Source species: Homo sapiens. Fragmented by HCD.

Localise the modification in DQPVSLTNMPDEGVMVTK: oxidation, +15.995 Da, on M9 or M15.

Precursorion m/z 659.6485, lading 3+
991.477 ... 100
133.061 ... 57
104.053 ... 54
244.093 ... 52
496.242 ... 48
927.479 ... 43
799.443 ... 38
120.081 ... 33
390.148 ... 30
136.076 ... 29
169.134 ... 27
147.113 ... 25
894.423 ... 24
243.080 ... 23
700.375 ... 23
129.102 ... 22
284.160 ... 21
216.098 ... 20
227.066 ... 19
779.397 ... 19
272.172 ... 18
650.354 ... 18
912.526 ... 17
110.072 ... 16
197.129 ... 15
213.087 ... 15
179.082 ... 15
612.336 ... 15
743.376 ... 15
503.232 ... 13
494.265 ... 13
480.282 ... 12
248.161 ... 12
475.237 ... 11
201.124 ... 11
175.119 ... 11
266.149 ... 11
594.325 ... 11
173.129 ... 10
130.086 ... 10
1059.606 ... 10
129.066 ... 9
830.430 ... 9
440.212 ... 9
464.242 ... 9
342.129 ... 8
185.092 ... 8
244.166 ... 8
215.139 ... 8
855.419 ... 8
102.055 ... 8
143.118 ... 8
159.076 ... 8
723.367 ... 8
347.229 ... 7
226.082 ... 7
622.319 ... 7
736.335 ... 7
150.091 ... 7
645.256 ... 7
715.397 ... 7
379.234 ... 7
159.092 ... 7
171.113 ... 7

The modification is located at M15, i.e. DQPVSLTNMPDEGVM[+15.9949]VTK. Modification at M15 explains y9^2 at 496.242, y8 at 894.423 and y9 at 991.477; modification at M9 does not.

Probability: 99%
Interpreted peaks: 147.113 is y1, 248.161 is y2, 347.229 is y3, 494.265 is y4, 650.354 is y6, 779.397 is y7, 894.423 is y8, 991.477 is y9, 496.242 is y9^2, 244.093 is b2, 440.212 is b4, 855.419 is b8, 129.102 is y1-H2O, 130.086 is y1-NH3, 715.397 is y7-CH4SO, 830.430 is y8-CH4SO, 927.479 is y9-CH4SO, 464.242 is y9-CH4SO^2, 226.082 is b2-H2O, 227.066 is b2-NH3, 622.319 is b6-H2O, 723.367 is b7-H2O, 216.098 is a2, 266.149 is int PVS-H2O, 284.160 is int PVS, 342.129 is int PDE, 612.336 is int PVSLTN, 645.256 is int PDEGVM[+15.9949], 102.055 is imm(E), 104.053 is imm(M)